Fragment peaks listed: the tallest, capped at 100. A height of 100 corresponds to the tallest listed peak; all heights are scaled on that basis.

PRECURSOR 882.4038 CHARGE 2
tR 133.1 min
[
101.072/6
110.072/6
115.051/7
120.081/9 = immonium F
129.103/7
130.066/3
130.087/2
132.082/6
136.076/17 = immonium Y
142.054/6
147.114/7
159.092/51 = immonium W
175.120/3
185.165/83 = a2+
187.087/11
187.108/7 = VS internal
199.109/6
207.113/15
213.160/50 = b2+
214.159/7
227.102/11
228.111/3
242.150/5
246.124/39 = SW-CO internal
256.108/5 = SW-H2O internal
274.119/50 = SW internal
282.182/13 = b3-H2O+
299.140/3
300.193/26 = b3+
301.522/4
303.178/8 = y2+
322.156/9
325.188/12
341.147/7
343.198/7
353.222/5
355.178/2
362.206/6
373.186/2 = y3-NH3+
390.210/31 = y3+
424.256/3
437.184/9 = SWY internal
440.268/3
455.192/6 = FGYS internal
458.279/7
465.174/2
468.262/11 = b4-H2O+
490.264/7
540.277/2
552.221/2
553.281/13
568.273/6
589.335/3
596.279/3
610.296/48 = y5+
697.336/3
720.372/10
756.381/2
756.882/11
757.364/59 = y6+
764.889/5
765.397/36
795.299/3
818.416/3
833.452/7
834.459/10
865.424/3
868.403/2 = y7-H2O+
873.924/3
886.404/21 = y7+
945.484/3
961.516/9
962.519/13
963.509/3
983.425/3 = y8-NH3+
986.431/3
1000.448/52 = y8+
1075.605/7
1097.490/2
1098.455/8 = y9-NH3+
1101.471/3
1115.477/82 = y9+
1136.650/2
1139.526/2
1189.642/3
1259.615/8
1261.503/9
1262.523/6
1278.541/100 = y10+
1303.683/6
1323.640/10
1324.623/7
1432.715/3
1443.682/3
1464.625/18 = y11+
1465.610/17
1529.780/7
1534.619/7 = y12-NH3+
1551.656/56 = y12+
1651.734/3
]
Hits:
  LVSWYDNEFGYSNR[Methyl] | 70%

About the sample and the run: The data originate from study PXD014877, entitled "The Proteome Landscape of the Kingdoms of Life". The proteins had been digested by trypsin. Acquisition details: instrument Q Exactive, fragmentation HCD.